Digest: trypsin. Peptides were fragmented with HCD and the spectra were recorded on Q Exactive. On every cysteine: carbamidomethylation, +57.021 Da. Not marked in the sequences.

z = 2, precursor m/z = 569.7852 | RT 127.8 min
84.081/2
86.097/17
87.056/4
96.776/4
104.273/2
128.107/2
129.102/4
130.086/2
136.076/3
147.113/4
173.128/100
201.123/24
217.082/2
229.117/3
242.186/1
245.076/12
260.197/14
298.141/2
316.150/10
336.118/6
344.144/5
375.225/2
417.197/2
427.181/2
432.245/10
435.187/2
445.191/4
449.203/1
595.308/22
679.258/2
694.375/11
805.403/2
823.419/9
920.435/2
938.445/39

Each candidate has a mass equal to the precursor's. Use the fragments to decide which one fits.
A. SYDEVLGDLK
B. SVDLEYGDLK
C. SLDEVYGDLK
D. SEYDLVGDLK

C fits best.

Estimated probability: 0.99
Labelled peaks: 84.081 K-NH3 immonium | 86.097 L/I immonium | 129.102 y1-H2O | 130.086 y1-NH3 | 136.076 Y immonium | 147.113 y1 | 173.128 a2 | 201.123 b2 | 217.082 internal-DE-CO | 229.117 internal-LD | 242.186 y2-H2O | 245.076 internal-DE | 260.197 y2 | 298.141 b3-H2O | 316.150 b3 | 336.118 internal-YGD | 344.144 internal-DEV | 375.225 y3 | 417.197 a4 | 427.181 b4-H2O | 432.245 y4 | 435.187 internal-VYGD | 445.191 b4 | 449.203 internal-EVYG | 595.308 y5 | 694.375 y6 | 805.403 y7-H2O | 823.419 y7 | 920.435 y8-H2O | 938.445 y8